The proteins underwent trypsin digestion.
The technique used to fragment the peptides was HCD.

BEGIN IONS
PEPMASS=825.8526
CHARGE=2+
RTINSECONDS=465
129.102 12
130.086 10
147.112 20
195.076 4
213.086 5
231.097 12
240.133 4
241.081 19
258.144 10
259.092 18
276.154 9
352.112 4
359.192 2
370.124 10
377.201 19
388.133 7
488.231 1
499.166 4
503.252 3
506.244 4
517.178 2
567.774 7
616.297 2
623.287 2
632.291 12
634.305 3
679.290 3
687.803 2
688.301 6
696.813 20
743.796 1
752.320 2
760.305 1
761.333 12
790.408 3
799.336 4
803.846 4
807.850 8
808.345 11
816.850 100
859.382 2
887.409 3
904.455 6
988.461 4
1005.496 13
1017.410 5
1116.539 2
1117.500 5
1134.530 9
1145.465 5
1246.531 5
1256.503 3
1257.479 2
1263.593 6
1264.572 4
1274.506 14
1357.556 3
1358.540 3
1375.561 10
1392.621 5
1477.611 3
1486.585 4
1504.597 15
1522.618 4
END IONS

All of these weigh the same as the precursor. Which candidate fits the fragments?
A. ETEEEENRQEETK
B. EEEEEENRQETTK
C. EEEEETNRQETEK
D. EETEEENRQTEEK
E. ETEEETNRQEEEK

C

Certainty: probable
What each peak is:
y1-H2O	129.102
y1-NH3	130.086
y1	147.112
a2	231.097
b2-H2O	241.081
y2-H2O	258.144
b2	259.092
y2	276.154
y3-H2O	359.192
b3-H2O	370.124
y3	377.201
b3	388.133
y4-H2O	488.231
b4-H2O	499.166
y8^2	503.252
y4	506.244
b4	517.178
y9^2	567.774
y5-H2O	616.297
y10-H2O^2	623.287
y10^2	632.291
y5	634.305
y11-H2O^2	687.803
y11-NH3^2	688.301
y11^2	696.813
b12-H2O^2	743.796
y12-H2O^2	752.320
y12^2	761.333
y6	790.408
p-H2O^2	816.850
y7-NH3	887.409
y7	904.455
y8-NH3	988.461
y8	1005.496
b8	1017.410
y9-H2O	1116.539
y9-NH3	1117.500
y9	1134.530
b9	1145.465
y10-NH3	1246.531
b10-H2O	1256.503
b10-NH3	1257.479
y10	1263.593
b10	1274.506
b11-H2O	1357.556
b11-NH3	1358.540
b11	1375.561
y11	1392.621
b12-H2O	1486.585
b12	1504.597